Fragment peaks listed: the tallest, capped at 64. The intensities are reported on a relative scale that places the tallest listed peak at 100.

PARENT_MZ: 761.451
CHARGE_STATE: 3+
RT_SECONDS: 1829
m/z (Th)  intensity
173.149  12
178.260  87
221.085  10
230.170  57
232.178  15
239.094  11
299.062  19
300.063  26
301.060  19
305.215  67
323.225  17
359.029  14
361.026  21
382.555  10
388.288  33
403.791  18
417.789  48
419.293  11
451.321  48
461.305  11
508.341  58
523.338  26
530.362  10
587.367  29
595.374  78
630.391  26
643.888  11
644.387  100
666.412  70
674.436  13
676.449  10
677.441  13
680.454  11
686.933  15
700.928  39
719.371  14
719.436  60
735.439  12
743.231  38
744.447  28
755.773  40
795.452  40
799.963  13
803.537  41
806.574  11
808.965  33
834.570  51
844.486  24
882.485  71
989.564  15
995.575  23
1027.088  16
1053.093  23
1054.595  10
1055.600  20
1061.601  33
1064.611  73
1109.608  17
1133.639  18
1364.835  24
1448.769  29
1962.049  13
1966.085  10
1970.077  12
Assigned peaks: {"y1 +K[TMTpro]": 451.321, "y2 +G": 508.341, "y3 +S": 595.374, "y4 +A": 666.412, "y5 +E": 795.452, "y6 +S": 882.485, "y7 +L": 995.575, "y8 +N": 1109.608, "y11 +PNQ": 1448.769, "b2 +[TMTpro]-PK[TMTpro]": 834.570, "b2(2+)": 417.789, "b4(2+) +PN": 523.338, "b5(2+) +Q": 587.367, "b6(2+) +N": 644.387, "b7(2+) +L": 700.928, "b8(2+) +S": 744.447, "b9(2+) +E": 808.965, "b10(2+) +A": 844.486, "b8-H2O(2+)": 735.439, "b9-H2O(2+)": 799.963, "a2": 806.574, "p-NH3(3+)": 755.773, "int(K[TMTpro]P)": 530.362, "cleaved tag": 305.215}
Possible sequences: {"[TMTpro]-PK[TMTpro]PNQNLSEASGK[TMTpro]": "high, 99%"}
Mods: a TMTpro tag on the N-terminus, a TMTpro tag on K2 and a TMTpro tag on K13
Formula: C81[13C]21H171N21[15N]6O30
Monoisotopic mass: 2281.3212 Da
Explained intensity: 52%
Protein: Synaptopodin (Synpo, Q8CC35)
Residues: 698-710
Species: Mus musculus
Neutral mass: 2281.331 Da

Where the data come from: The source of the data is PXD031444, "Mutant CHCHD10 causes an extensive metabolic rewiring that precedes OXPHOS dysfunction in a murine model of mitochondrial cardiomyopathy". Sample: Mus musculus. Digestion enzyme: trypsin. Mass spectrometer Orbitrap Fusion Lumos, fragmentation HCD.